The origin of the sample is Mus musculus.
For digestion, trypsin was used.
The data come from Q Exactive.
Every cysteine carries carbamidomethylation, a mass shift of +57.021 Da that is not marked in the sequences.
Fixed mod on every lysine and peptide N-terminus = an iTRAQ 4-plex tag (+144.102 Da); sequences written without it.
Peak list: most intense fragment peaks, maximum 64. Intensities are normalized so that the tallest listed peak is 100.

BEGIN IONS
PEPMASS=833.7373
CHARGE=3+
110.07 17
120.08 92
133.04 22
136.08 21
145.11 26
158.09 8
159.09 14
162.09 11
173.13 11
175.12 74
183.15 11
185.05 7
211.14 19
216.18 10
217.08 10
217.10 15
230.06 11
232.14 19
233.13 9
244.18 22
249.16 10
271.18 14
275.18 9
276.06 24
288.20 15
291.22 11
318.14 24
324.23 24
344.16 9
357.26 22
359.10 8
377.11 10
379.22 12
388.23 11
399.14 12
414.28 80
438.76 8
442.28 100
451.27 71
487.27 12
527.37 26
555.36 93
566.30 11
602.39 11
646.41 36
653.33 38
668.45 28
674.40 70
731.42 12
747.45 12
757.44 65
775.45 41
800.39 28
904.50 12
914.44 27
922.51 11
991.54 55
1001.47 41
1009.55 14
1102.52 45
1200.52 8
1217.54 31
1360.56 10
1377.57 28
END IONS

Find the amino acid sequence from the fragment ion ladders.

For the precursor at m/z 833.7373 in charge state 3+, the neutral mass is 2498.190 Da.

y fragments, read from the C-terminus, starting with one water and one proton (19.018):
y1 175.12: +156.10 = R
y2 288.20: +113.08 = L/I
y3 451.27: +163.07 = Y
y4 566.30: +115.03 = D
y5 653.33: +87.03 = S
y6 800.39: +147.06 = F
y7 914.44: +114.05 = N
y8 1001.47: +87.03 = S
y9 1102.52: +101.05 = T
y10 1217.54: +115.02 = D
y11 1377.57: +160.03 = C(+57.02)
MH+ minus the last y ion: 1121.63 = an unresolved gap

b series, read from the N-terminus, starting from a proton (1.007):
b1 244.18: +243.17 = V with the terminal +144.10
b2 357.26: +113.08 = L/I
b3 414.28: +57.02 = G
b5 674.40: +260.12 = possibly L/I + M(+15.99), or P + Y
b6 775.45: +101.05 = T
b7 922.51: +147.06 = F
b8 1009.55: +87.04 = S

Across the two ladders, b 1009.55 to the complement of y 1377.57: 113.08 = L/I

Reading, N- to C-terminus: VLG{260.12}TFSLCDTSNFSDYLR (unresolved stretches are given as masses). Any L could be I.

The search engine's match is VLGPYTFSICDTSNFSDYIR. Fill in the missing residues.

PY weighs 260.116, for the gap of 260.12.
Total: 2498.191 Da calculated, 2498.190 Da from the precursor.

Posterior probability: 0.99
Annotation:
| m/z | ion |
|---|---|
| 120.08 | Imm-F |
| 414.28 | b3 |
| 175.12 | y1 |
| 451.27 | y3 |
| 674.40 | b5 |
| 757.44 | b6-H2O |
| 991.54 | b8-H2O |
| 1102.52 | y9 |
| 775.45 | b6 |
| 1001.47 | y8 |
| 653.33 | y5 |
| 646.41 | a5 |
| 1217.54 | y10 |
| 800.39 | y6 |
| 1377.57 | y11 |
| 914.44 | y7 |
| 145.11 | whole tag |
| 318.14 | int GPY |
| 276.06 | int CD |
| 244.18 | b1 |
| 357.26 | b2 |
| 133.04 | Imm-C(cam) |
| 136.08 | Imm-Y |
| 288.20 | y2 |
| 271.18 | y2-NH3 |
| 1009.55 | b8 |
| 747.45 | a6 |
| 904.50 | b7-H2O |
| 566.30 | y4 |
| 922.51 | b7 |
| 216.18 | a1 |
| 1360.56 | y11-NH3 |
| 377.11 | int CDT |
| 217.08 | int DT |
| 1200.52 | y10-NH3 |
| 359.10 | int CDT-H2O |
| 158.09 | y1-NH3 |